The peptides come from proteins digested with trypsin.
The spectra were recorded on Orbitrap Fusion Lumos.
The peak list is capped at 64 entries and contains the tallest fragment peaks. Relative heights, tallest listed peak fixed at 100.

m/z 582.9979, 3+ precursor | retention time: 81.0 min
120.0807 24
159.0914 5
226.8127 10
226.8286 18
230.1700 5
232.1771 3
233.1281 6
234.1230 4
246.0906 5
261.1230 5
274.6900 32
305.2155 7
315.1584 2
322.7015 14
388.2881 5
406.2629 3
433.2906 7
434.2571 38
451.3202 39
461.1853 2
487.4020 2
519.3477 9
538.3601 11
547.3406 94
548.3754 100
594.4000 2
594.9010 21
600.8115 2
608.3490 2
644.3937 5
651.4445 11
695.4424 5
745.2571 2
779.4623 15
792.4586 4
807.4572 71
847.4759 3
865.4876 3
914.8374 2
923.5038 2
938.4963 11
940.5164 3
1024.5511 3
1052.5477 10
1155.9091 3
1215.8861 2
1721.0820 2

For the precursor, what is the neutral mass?
By the relation M = (m/z − 1.00728) × 3, M is 1745.972 Da.

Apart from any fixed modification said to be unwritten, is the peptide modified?
Yes. Present: a TMTpro tag on the N-terminus and a TMTpro tag on K9.

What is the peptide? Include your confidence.
[TMTpro]-ELPYMNFPK[TMTpro] (very high)

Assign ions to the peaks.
{"120.08": "immonium F", "233.13": "int. PY-CO", "246.09": "int. MN", "261.12": "int. PY", "274.69": "y2^2", "305.22": "whole tag", "406.26": "a1", "434.26": "b1", "451.32": "y1", "519.35": "a2", "547.34": "b2", "548.38": "y2", "644.39": "b3", "695.44": "y3", "779.46": "a4", "792.46": "y4-NH3", "807.46": "b4", "923.50": "y5-NH3", "938.50": "b5", "940.52": "y5", "1024.55": "a6", "1052.55": "b6"}

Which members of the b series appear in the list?
b1, b2, b3, b4, b5 and b6.